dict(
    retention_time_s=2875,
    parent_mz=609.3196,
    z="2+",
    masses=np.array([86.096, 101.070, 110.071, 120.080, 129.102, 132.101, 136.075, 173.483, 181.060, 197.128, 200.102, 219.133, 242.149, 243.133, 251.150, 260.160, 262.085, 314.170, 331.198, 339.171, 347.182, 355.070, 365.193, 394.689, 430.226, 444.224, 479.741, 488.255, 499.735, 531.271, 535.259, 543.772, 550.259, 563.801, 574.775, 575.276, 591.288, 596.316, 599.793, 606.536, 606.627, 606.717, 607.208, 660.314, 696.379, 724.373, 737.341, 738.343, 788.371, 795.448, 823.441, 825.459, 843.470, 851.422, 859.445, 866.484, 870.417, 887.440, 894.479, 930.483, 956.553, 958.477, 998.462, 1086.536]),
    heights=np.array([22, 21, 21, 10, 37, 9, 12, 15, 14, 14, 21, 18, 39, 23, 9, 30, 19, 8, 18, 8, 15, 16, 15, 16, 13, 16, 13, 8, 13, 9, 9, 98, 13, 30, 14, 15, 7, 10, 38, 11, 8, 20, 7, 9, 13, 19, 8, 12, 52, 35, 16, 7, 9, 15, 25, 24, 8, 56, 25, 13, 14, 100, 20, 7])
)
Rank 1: NM[+15.9949]LREQVAQL
Confidence in the match: high, 99%
Not ruled out: none found
Modified residues: oxidation on M2
Theoretical neutral mass: 1216.6234 Da
Precursor mass error: +1.0 ppm
Matched intensity: 58%
Source protein: Transcription factor Jun (JUN, P05412)
Location: 299-308
Measured neutral mass: 1216.625 Da
Peak annotations:
imm(L/I): 86.096
imm(Q): 101.070
y1: 132.101
int(AQ): 200.102
y2-H2O: 242.149
y2-NH3: 243.133
y2: 260.160
b2: 262.085
y3-NH3: 314.170
y3: 331.198
b6^2: 394.689
b7^2: 444.224
b8^2: 479.741
b4: 531.271
b9-NH3^2: 535.259
b9^2: 543.772
b5-CH4SO: 596.316
b5: 660.314
b6-CH4SO: 724.373
b6: 788.371
b7-CH4SO: 823.441
y7-H2O: 825.459
y7: 843.470
a7: 859.445
b7-NH3: 870.417
b7: 887.440
b8-CH4SO: 894.479
a8: 930.483
y8: 956.553
b8: 958.477
b9: 1086.536

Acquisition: The material is from Homo sapiens. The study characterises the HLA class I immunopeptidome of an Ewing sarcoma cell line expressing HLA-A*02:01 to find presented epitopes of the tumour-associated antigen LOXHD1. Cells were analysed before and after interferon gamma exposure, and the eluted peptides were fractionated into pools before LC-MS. Digestion: none; peptides measured without protease treatment. Instrument and fragmentation method: Orbitrap Fusion, HCD.